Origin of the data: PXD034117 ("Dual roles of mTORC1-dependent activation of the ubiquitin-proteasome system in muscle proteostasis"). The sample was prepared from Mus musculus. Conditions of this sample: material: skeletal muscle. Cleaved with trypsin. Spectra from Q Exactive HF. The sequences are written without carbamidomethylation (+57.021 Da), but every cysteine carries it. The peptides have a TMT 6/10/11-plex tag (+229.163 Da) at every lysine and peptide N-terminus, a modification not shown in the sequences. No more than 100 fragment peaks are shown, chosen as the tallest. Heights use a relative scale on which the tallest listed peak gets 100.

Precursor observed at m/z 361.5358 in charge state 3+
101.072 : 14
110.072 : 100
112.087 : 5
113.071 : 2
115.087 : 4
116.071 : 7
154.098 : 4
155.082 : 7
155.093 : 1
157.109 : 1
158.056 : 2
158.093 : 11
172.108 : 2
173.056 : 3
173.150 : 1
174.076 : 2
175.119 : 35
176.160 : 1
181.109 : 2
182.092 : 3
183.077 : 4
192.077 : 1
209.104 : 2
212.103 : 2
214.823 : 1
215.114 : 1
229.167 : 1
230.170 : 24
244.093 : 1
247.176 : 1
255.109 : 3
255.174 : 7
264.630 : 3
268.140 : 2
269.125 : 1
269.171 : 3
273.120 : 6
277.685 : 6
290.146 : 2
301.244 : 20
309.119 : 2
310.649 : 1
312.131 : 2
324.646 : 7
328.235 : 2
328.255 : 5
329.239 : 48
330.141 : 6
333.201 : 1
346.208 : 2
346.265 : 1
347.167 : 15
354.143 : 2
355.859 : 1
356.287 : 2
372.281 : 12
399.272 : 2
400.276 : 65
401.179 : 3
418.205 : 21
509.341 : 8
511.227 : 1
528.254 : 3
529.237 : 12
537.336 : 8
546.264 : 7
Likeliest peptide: VAHQAGDR (prob. 99%)
Modified residues: only the fixed ones; Chemical formula: C42[13C]4H76N15[15N]O14; Explained intensity: 82%; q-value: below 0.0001; Protein: Major vault protein (Mvp, Q9EQK5); Location: 349-356; Taxon: Mus musculus
Assignments: 175.119 [y1]; 290.146 [y2]; 347.167 [y3]; 418.205 [y4]; 546.264 [y5]; 329.239 [b1]; 400.276 [b2]; 537.336 [b3]; 269.171 [b3²⁺]; 333.201 [b4²⁺]; 157.109 [y1-H2O]; 158.093 [y1-NH3]; 273.120 [y2-NH3]; 330.141 [y3-NH3]; 401.179 [y4-NH3]; 528.254 [y5-H2O]; 529.237 [y5-NH3]; 264.630 [y5-H2O²⁺]; 301.244 [a1]; 372.281 [a2]; 509.341 [a3]; 355.859 [precursor-NH3³⁺]; 173.056 [GD internal]; 181.109 [AH-CO internal]; 209.104 [AH internal]; 244.093 [AGD internal]; 101.072 [imm Q]; 110.072 [imm H]; 112.087 [imm R-NH3]; 230.170 [tag ion]